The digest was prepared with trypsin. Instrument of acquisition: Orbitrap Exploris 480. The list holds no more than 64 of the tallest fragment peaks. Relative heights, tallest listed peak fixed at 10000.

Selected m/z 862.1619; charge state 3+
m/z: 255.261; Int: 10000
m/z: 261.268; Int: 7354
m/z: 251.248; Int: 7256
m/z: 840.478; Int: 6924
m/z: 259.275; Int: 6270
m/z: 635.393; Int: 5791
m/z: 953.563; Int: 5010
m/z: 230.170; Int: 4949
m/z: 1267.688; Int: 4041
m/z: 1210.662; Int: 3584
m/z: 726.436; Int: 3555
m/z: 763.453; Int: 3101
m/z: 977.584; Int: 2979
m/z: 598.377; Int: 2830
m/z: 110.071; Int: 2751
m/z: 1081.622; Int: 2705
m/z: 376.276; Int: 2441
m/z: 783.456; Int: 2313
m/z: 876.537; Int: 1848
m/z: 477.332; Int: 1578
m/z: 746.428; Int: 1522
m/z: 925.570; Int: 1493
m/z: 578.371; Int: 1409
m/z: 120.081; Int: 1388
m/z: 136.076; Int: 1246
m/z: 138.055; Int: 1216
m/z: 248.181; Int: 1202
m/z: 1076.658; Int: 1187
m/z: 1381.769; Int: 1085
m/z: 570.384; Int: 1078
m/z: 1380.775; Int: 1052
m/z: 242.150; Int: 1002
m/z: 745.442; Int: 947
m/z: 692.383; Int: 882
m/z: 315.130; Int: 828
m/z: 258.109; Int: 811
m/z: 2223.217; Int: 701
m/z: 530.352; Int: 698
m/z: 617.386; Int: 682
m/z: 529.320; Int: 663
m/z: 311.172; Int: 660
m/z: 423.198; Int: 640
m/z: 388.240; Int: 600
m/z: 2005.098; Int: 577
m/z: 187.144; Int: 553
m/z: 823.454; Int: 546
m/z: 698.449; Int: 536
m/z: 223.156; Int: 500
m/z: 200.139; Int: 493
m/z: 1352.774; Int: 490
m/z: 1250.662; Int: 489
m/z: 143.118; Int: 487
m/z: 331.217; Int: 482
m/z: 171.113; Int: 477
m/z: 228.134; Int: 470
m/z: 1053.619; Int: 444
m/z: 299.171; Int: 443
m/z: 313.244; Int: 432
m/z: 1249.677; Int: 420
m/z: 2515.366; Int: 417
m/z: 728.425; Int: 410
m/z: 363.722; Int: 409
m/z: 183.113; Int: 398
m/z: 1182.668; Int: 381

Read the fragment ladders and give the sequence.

With a charge of 3+, the precursor at m/z 862.1619 amounts to 2583.464 Da as a neutral molecule.

The y series goes from the C-terminus, and its starting value is water plus a proton (19.018):
y1 376.276: +357.258 = K(+229.16)
y3 578.371: +202.095 = perhaps A + M, or T + T (order unknown)
y4 635.393: +57.022 = G
y5 763.453: +128.060 = Q
y6 876.537: +113.084 = L/I
y7 977.584: +101.047 = T
y8 1076.658: +99.074 = V
The last y ion falls 1507.81 short of MH+, which corresponds to a gap, left open

Take a proton (1.007) as the start and read the b series from the N-terminus:
b1 331.217: +330.210 = T with the terminal +229.16
b2 388.240: +57.023 = G
b4 598.377: +210.137 = perhaps L/I + P (order unknown)
b5 726.436: +128.059 = Q
b6 783.456: +57.020 = G
b7 840.478: +57.022 = G
b8 953.563: +113.085 = L/I
b9 1081.622: +128.059 = Q
b10 1210.662: +129.040 = E
b11 1267.688: +57.026 = G
b12 1380.775: +113.087 = L/I

b 1380.775 plus y 1076.658 differs from the neutral mass plus two protons by 128.05 = Q

Partial sequence: (tmt)-TG(210.137 Da)QGGLQEGLQVTLQG(202.095 Da)K(tmt). I and L are not distinguished.

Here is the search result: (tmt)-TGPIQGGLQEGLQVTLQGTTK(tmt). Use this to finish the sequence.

PI accounts for the 210.137 gap (calc. 210.137).
TT accounts for the 202.095 gap (calc. 202.095).
Whole peptide: calculated 2583.464 Da, measured 2583.464.

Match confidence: near certain
Interpreted peaks:
ion	m/z
internal GL-28	143.12
internal GL	171.11
internal QV-28	200.14
internal QV	228.13
intact tag	230.17
internal IQ	242.15
internal QE	258.11
internal IQG	299.17
internal QEG	315.13
b1	331.22
y1	376.28
b2	388.24
a4	570.38
y3	578.37
b4	598.38
y4-18	617.39
y4	635.39
b5	726.44
y5-18	745.44
y5-17	746.43
y5	763.45
b6	783.46
b7-17	823.45
b7	840.48
y6	876.54
a8	925.57
b8	953.56
y7	977.58
y8	1076.66
b9	1081.62
a10	1182.67
b10	1210.66
b11-18	1249.68
b11-17	1250.66
b11	1267.69
a12	1352.77
b12	1380.78
b12 isotope	1381.77